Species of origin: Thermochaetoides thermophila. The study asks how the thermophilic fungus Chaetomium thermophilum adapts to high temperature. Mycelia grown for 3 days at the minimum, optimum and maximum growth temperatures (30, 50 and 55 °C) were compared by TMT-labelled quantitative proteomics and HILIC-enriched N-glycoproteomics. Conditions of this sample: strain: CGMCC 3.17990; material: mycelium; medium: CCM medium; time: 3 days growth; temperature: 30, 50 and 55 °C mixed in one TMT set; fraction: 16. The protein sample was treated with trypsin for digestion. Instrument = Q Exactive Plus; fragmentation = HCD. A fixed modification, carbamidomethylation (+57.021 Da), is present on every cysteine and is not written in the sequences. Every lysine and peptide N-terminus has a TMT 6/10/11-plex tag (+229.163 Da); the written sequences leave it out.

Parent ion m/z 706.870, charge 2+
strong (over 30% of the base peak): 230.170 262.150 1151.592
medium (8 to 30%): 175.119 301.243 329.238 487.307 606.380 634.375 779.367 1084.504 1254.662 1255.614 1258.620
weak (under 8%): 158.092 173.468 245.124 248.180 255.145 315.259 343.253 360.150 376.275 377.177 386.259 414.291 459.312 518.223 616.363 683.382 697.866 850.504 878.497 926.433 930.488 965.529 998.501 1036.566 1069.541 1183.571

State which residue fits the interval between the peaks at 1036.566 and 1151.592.
A difference of 115.026 is observed; it matches asparagine (N) with deamidation, residue mass 115.027.

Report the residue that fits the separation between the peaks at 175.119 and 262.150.
The peaks are 87.031 apart, matching serine (S) with residue mass 87.032.

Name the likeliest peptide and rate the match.
VGTFPFSAN[Deamidated]SR
Confidence: 99%
Also possible: none in contention

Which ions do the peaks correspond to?
- 158.092: y1-NH3
- 175.119: y1
- 230.170: whole tag
- 245.124: y2-NH3
- 262.150: y2
- 301.243: a1
- 329.238: b1
- 360.150: y3-NH3
- 377.177: y3
- 386.259: b2
- 459.312: a3
- 487.307: b3
- 518.223: y5-NH3
- 606.380: a4
- 616.363: b4-H2O
- 634.375: b4
- 697.866: p-H2O++
- 779.367: y7
- 850.504: a6
- 878.497: b6
- 926.433: y8
- 965.529: b7
- 1036.566: b8
- 1084.504: y10
- 1151.592: b9

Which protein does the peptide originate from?
Dihydrolipoamide dehydrogenase (CTHT_0048590, G0SB20, Chaetomium thermophilum), residues 414 to 424.

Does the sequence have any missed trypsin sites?
No missed cleavages.